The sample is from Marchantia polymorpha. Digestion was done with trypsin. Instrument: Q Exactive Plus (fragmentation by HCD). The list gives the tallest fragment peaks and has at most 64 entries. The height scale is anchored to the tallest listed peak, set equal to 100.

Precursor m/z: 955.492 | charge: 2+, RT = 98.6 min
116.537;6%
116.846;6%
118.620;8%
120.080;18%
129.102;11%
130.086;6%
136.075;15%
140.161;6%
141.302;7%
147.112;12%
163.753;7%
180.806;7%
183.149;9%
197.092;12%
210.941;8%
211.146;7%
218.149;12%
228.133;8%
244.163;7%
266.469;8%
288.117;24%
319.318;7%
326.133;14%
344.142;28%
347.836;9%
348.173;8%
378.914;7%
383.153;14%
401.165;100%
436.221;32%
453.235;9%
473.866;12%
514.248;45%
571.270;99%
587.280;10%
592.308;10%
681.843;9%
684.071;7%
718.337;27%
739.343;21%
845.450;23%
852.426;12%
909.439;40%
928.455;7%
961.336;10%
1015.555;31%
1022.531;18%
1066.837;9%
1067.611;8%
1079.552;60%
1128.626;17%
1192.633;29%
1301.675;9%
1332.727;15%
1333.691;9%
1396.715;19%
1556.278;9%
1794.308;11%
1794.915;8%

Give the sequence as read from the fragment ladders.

In neutral form, the 2+ precursor at m/z 955.492 has a mass of 1908.969 Da.

y ions: C-terminus first, starting mass water plus a proton (19.018):
y1 147.112: +128.094 = K
y2 218.149: +71.037 = A
y4 436.221: +218.072 = a gap (could be A + M(+15.99), or M + S, in either order)
y ion 592.308: +156.087 = a gap (could be R, or G + V, in either order)
y ion 739.343: +147.035 = M(+15.99)
y ion 852.426: +113.083 = L/I
y ion 909.439: +57.013 = G
y ion 1022.531: +113.092 = L/I
y ion 1079.552: +57.021 = G
y ion 1192.633: +113.081 = L/I
y ion 1396.715: +204.082 = a gap (could be F + G, in either order)
What remains between the final y ion and the whole peptide (MH+)? 513.26 = an unresolved gap

Stepping through the b ions from the N-terminus, beginning from a proton (1.007):
b ion 344.142: +343.135 = an unresolved gap
b ion 401.165: +57.023 = G
b ion 514.248: +113.083 = L/I
b ion 571.270: +57.022 = G
b ion 718.337: +147.067 = F

Partial sequence: [gap 343.135]GLGFLGLGLM[+15.9949][gap 156.087][gap 218.072]AK. Leu and Ile weigh the same, so both are written L.

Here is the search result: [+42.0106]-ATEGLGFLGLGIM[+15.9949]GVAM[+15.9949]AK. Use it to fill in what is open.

343.135 Da is [+42.0106]-ATE, whose residues add up to 343.138.
156.087 Da is GV, whose residues add up to 156.090.
218.072 Da is AM[+15.9949], whose residues add up to 218.073.
Total: 1908.969 Da calculated, 1908.969 Da from the precursor.

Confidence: very strong
Fragment annotation:
- 147.11: y1
- 218.15: y2
- 436.22: y4
- 592.31: y6
- 739.34: y7
- 852.43: y8
- 909.44: y9
- 1022.53: y10
- 1079.55: y11
- 1192.63: y12
- 1396.72: y14
- 344.14: b3
- 401.17: b4
- 514.25: b5
- 571.27: b6
- 718.34: b7
- 129.10: y1-H2O
- 130.09: y1-NH3
- 845.45: y9-CH4SO
- 1015.56: y11-CH4SO
- 1332.73: y14-CH4SO
- 197.09: b2-H2O
- 326.13: b3-H2O
- 383.15: b4-H2O
- 228.13: int(GLG)
- 288.12: int(TEG)
- 120.08: imm. F